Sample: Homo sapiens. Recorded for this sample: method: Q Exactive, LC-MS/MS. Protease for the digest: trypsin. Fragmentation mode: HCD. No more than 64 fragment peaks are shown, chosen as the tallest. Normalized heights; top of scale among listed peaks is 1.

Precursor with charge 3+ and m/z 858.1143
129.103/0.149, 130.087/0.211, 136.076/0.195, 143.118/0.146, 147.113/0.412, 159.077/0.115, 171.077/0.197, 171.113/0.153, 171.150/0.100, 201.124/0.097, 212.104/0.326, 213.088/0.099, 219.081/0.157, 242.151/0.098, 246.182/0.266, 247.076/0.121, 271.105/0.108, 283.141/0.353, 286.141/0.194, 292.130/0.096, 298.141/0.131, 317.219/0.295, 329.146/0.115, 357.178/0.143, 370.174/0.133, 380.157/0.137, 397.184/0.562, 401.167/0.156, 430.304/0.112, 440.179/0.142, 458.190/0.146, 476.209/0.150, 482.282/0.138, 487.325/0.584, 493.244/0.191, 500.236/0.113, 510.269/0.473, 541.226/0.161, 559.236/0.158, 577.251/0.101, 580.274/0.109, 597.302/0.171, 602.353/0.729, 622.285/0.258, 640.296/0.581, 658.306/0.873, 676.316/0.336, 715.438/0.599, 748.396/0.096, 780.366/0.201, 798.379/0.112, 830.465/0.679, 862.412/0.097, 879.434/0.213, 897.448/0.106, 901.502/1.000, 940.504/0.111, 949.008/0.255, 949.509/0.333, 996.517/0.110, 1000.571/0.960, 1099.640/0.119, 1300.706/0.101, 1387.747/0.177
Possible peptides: {"GTSTETVPNANISGGSVVADLN(deam)GLAVK": "99%"}
Modified residues: deamidation on N22
Error: +7.1 ppm
Matched intensity: 74%
Protein match: Aldehyde oxidase (AOX1, Q06278)
Protein positions: 1074-1100
Protein's organism: Homo sapiens
Peak annotations:
y1-H2O 129.103
y1-NH3 130.087
int(VA-CO) 143.118
y1 147.113
b2 159.077
int(VA) 171.113
int(TV) 201.124
int(PN) 212.104
int(GLA) 242.151
y2 246.182
int(PNA) 283.141
int(VAD) 286.141
y3 317.219
b4-H2O 329.146
int(N(deam)GLA) 357.178
int(PNAN) 397.184
int(DLN(deam)G) 401.167
y4 430.304
b5-H2O 458.190
y5 487.325
int(PNANI) 510.269
b6-H2O 559.236
b6 577.251
int(PNANIS) 597.302
y6 602.353
b7-H2O 658.306
b7 676.316
y7 715.438
y8 830.465
y9 901.502
y20-NH3++ 940.504
y20++ 949.008
y20++ isotope 949.509
y10 1000.571
y11 1099.640
y14 1300.706
y15 1387.747